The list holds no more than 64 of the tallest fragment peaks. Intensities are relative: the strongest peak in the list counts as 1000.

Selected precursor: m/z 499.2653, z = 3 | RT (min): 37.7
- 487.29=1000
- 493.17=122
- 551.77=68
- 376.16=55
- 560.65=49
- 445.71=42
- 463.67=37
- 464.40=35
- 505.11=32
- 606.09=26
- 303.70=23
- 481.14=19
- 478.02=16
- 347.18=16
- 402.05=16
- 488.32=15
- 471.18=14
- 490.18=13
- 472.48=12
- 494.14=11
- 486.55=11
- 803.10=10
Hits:
* (+229.16)-DASNWSTEK(+229.16) (confidence 95%)
PTMs: a TMT 6/10/11-plex tag on the N-terminus and a TMT 6/10/11-plex tag on K9; Molecular formula: C59[13C]8H104N14[15N]2O22; Explained intensity: 86%; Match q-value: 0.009; Source protein: Activator of 90 kDa heat shock protein ATPase homolog 1 (Ahsa1, Q8BK64); Position in protein: 31-39; Organism: Mus musculus; Measured neutral mass: 1494.774 Da; Order taken from the database: D1-S6
Marked peaks:
  303.70 y3 2+
  376.16 y1
  445.71 b6 2+
  487.29 b7-H2O 2+
  493.17 p-H2O 3+
  505.11 y2
  551.77 b8-H2O 2+
  560.65 b8 2+
  606.09 y3

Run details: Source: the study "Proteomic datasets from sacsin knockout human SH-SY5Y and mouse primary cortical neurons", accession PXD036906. This one is from Mus musculus. Peptides were produced with trypsin as the protease. Peptide fragmentation: CID. MS2 resolution: low (0.5 m/z tolerance).